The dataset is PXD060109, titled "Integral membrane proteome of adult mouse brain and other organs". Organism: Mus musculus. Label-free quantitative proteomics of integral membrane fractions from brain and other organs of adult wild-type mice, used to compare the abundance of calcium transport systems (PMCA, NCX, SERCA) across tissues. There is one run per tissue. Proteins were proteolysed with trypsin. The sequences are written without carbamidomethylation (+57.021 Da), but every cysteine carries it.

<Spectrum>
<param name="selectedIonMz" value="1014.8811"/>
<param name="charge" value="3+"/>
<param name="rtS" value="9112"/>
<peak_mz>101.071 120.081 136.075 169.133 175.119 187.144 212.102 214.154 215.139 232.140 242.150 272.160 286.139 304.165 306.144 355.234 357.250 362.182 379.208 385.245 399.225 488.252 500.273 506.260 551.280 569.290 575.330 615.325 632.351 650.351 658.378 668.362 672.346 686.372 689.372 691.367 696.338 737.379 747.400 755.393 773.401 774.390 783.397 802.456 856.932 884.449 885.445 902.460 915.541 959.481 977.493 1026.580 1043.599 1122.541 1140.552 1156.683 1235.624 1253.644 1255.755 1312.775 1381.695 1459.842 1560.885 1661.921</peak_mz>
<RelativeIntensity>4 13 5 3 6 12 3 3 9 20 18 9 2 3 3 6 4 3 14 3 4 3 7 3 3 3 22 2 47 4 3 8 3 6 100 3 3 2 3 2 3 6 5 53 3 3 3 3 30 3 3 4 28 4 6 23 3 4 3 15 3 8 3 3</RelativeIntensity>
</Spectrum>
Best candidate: TLGLDSVSFGYLQTTFGVLQLLGGPVFGR
Conf.: very strong
Other candidates: -
Modifications: none | Formula: C142H220N34O40 | Calculated monoisotopic mass: 3041.6226 Da | Precursor mass error: -0.4 ppm | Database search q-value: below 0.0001 | Measured neutral mass: 3041.621 Da
Peak identities:
175.119,y1+
232.140,y2+
379.208,y3+
575.330,y5+
632.351,y6+
689.372,y7+
802.456,y8+
915.541,y9+
1043.599,y10+
1156.683,y11+
1255.755,y12+
1312.775,y13+
1459.842,y14+
1560.885,y15+
215.139,b2+
272.160,b3+
385.245,b4+
500.273,b5+
686.372,b7+
773.401,b8+
977.493,b10+
1140.552,b11+
1253.644,b12+
1381.695,b13+
362.182,y3-NH3+
615.325,y6-NH3+
672.346,y7-NH3+
1026.580,y10-NH3+
569.290,b6-H2O+
668.362,b7-H2O+
755.393,b8-H2O+
902.460,b9-H2O+
959.481,b10-H2O+
1122.541,b11-H2O+
1235.624,b12-H2O+
187.144,a2+
357.250,a4+
658.378,a7+
212.102,int. GGP
214.154,int. LQ-CO
242.150,int. LQ
286.139,int. GLD
304.165,int. FGV
306.144,int. TFG
355.234,int. LQL
399.225,int. LGLD
506.260,int. YLQT
101.071,Imm-Q
120.081,Imm-F
136.075,Imm-Y